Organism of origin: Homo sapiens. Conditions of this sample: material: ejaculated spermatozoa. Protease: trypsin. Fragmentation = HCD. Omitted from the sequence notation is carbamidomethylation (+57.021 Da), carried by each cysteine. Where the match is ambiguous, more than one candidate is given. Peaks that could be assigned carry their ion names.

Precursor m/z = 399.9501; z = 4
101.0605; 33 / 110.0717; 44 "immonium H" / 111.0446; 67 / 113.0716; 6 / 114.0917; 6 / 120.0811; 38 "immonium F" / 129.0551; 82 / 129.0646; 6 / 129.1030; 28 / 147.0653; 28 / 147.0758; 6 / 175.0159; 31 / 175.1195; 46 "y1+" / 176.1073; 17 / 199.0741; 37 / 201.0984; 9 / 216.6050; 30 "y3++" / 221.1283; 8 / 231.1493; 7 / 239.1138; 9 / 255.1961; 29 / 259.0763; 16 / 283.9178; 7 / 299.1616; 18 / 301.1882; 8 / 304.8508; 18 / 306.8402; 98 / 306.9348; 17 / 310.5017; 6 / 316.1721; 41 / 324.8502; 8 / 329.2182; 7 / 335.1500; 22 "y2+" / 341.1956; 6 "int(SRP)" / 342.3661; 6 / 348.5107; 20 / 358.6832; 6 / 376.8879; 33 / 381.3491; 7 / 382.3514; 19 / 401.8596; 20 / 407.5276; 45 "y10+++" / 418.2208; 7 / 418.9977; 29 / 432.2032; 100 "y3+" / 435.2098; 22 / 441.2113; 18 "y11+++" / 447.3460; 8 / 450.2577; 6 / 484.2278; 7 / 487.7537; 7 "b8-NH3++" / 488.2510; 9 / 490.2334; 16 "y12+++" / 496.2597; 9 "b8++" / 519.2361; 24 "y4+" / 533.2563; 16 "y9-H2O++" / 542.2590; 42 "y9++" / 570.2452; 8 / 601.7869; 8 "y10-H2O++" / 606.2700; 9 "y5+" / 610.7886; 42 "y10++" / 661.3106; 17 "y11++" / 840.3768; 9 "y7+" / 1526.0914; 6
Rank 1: KFTHSRPHSSPCR
How sure: 0.99
Mass error: -1.6 ppm
Cleavages seen: 10 of 12
Protein match: EF-hand calcium-binding domain-containing protein 6 (EFCAB6, Q5THR3)
Order not shown by the fragments: S5-R6, P7-H8